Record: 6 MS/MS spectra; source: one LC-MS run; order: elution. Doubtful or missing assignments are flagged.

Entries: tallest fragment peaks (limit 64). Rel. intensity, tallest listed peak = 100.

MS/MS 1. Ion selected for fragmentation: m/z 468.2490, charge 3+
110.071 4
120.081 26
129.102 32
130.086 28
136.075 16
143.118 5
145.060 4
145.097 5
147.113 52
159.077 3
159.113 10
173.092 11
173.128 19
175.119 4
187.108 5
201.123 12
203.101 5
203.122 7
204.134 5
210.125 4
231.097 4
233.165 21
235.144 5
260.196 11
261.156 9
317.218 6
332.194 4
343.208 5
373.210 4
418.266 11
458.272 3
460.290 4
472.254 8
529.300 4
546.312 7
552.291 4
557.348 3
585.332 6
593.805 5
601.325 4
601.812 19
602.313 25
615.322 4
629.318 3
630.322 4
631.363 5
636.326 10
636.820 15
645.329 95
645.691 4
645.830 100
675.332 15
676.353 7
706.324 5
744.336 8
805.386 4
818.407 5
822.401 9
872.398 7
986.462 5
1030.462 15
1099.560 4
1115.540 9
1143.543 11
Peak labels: -
Assignment: not identified
Neutral mass: 1401.725 Da

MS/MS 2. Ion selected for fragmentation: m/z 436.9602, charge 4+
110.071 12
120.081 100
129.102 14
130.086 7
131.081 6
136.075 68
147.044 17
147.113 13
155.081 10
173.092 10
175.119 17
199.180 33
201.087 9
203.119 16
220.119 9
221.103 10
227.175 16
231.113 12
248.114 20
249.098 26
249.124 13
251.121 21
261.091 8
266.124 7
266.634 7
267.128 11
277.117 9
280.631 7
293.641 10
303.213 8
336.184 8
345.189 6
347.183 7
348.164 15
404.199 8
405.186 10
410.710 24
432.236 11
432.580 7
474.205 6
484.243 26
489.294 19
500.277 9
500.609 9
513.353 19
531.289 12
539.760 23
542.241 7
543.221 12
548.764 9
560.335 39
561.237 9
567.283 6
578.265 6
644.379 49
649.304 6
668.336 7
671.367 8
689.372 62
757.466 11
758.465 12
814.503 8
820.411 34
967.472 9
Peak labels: 147.113 -> y1 +K | 303.213 -> y2 +R | 489.294 -> y3 +W | 689.372 -> y5 +EA | 345.189 -> y5++ | 820.411 -> y6 +M | 410.710 -> y6++ | 967.472 -> y7 +F | 484.243 -> y7++ | 548.764 -> y8++ +E | 266.124 -> b2 +QH | 578.265 -> b6 | 649.304 -> b7 +A | 129.102 -> y1-H2O | 130.086 -> y1-NH3 | 671.367 -> y5-H2O | 336.184 -> y5-H2O++ | 539.760 -> y8-H2O++ | 248.114 -> b2-H2O | 249.098 -> b2-NH3 | 347.183 -> b3-H2O | 348.164 -> b3-NH3 | 404.199 -> b4-H2O | 405.186 -> b4-NH3 | 474.205 -> b5-NH3 | 561.237 -> b6-NH3 | 280.631 -> b6-H2O++ | 173.092 -> int. AE-CO | 201.087 -> int. AE | 249.124 -> int. EF-CO | 261.091 -> int. ME | 277.117 -> int. EF | 110.071 -> imm H | 120.081 -> imm F
Assignment: QHVGS(-h2o)SAEFMEAWRK
Estimated confidence: leaning, 70%
Next best: QHVGSS(-h2o)AEFMEAWRK - doubtful, 15%; QHVGSSAE(-h2o)FMEAWRK - doubtful, 5%
The doubt is over which residue is modified.
Neutral mass: 1743.812 Da

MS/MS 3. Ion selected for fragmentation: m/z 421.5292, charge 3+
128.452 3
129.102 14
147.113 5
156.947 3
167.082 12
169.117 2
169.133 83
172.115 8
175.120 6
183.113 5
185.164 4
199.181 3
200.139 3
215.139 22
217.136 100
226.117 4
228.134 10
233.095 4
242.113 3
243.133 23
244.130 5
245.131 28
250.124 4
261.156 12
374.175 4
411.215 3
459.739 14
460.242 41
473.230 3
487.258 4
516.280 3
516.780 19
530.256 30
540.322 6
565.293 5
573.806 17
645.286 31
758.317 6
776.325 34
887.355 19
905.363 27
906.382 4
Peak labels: 147.113 -> y1 +K | 261.156 -> y2 +N | 473.230 -> y4 +T(-h2o)E | 530.256 -> y5 +G | 645.286 -> y6 +D | 776.325 -> y7 +M | 905.363 -> y8 +E | 245.131 -> b2 +LM | 487.258 -> b4 +IE | 129.102 -> y1-H2O | 244.130 -> y2-NH3 | 758.317 -> y7-H2O | 887.355 -> y8-H2O | 217.136 -> a2 | 215.139 -> int. IE-CO | 243.133 -> int. IE | 374.175 -> int. MIE
Assignment: LMIEMDGT(-h2o)ENK
Estimated confidence: tentative, 60%
Next best: LMIEMDGTE(-h2o)NK - doubtful, 25%
The doubt is over which residue is modified.
Neutral mass: 1261.566 Da

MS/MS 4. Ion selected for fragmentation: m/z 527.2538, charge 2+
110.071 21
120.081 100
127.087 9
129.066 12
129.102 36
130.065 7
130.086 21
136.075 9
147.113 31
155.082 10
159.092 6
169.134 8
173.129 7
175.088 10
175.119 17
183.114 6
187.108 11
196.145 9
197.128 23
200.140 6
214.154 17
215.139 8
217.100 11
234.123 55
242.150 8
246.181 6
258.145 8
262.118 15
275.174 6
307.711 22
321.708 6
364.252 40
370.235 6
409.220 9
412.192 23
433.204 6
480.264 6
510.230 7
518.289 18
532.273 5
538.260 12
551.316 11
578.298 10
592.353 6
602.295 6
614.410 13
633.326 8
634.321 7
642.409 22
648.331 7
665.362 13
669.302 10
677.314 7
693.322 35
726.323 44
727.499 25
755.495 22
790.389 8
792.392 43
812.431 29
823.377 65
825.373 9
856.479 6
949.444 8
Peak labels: 147.113 -> y1 +K | 275.174 -> y2 +Q | 578.298 -> y5 +SCL | 693.322 -> y6 +D | 792.392 -> y7 +V | 262.118 -> b2 +NF | 129.102 -> y1-H2O | 130.086 -> y1-NH3 | 258.145 -> y2-NH3 | 234.123 -> a2 | 120.081 -> imm F
Assignment: NFVDSCLQK
Estimated confidence: confident, 99%
Next best: none
Elemental formula: C45H72N12O15S
Theoretical neutral mass: 1052.4961 Da
Share of listed intensity explained: 34%
Neutral mass: 1052.493 Da

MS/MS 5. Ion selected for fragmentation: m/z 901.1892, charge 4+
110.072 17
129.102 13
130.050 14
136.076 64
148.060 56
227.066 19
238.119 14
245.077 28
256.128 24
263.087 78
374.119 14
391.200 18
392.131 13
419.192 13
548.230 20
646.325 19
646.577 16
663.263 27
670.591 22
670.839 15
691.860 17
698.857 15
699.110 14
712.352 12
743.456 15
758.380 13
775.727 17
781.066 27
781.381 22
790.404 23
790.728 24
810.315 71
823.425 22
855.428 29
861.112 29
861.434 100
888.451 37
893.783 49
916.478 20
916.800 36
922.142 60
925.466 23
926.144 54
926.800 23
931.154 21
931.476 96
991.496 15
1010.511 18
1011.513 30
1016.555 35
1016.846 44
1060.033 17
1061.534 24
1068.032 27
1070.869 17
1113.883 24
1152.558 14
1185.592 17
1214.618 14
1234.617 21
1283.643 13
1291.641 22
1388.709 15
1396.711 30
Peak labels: 148.060 -> y1 +E | 263.087 -> y2 +D | 392.131 -> y3 +E | 810.315 -> y7 | 743.456 -> b6 | 1214.618 -> b10 | 1068.032 -> b18++ | 712.352 -> b18+++ | 790.404 -> b20+++ +PH | 1234.617 -> b21++ +V | 823.425 -> b21+++ | 1291.641 -> b22++ +N | 861.434 -> b22+++ | 893.783 -> b23+++ +P | 1396.711 -> b24++ +L | 931.476 -> b24+++ | 1070.869 -> b28+++ | 1113.883 -> b29+++ +E | 130.050 -> y1-H2O | 245.077 -> y2-H2O | 374.119 -> y3-H2O | 238.119 -> int. PTG-H2O | 256.128 -> int. PTG | 419.192 -> int. PTGY | 663.263 -> int. PTGYED | 110.072 -> imm H | 136.076 -> imm Y
Assignment: IRTKPFPW(ox)GDGNHTLFHNPHVNPLPTGYEDE
Estimated confidence: doubtful, 20%
Next best: IRTKPFP(ox)WGDGNHTLFHNPHVNPLPTGYEDE - doubtful, 5%
The doubt is over which residue is modified.
Neutral mass: 3600.728 Da

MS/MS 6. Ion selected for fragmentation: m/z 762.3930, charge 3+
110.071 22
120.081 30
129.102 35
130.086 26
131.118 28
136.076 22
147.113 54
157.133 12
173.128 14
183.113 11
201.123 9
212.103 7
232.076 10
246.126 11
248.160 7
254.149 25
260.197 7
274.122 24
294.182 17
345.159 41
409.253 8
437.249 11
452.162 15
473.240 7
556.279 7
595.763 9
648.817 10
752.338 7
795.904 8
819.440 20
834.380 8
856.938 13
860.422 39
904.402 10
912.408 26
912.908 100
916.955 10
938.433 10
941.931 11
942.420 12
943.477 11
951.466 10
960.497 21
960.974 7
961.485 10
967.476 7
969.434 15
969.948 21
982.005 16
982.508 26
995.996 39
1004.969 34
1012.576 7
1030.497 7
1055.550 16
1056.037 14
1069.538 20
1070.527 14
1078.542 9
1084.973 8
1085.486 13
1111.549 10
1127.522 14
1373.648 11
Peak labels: 147.113 -> y1 +K | 294.182 -> y2 +F | 183.113 -> y3++ +A | 795.904 -> b15++ | 860.422 -> b16++ +E | 916.955 -> b17++ +I | 960.497 -> b18++ +S | 995.996 -> b19++ +A | 1069.538 -> b20++ +F | 129.102 -> y1-H2O | 130.086 -> y1-NH3 | 982.005 -> y19-H2O++ | 951.466 -> b18-H2O++ | 120.081 -> imm F | 982.508 -> y19-H2O++ 13C
Assignment: FRVAGINAC(cam)GRGPFSEISAFK selected as M+1
Estimated confidence: fairly confident, 90%
Next best: none
Elemental formula: C102H158N30O28S
Theoretical neutral mass: 2283.1583 Da
Share of listed intensity explained: 33%
Neutral mass: 2284.157 Da (M+1 peak)

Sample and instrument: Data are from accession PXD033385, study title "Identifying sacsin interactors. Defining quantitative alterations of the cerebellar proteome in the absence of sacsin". The study covers Homo sapiens and Mus musculus. Conditions of this sample: strain: C57BL/6; material: cerebellum; genotype: wild type; extract: whole tissue lysate (8 M urea); method: Orbitrap Exploris 480. The peptides come from proteins digested with trypsin. Fragmented by HCD.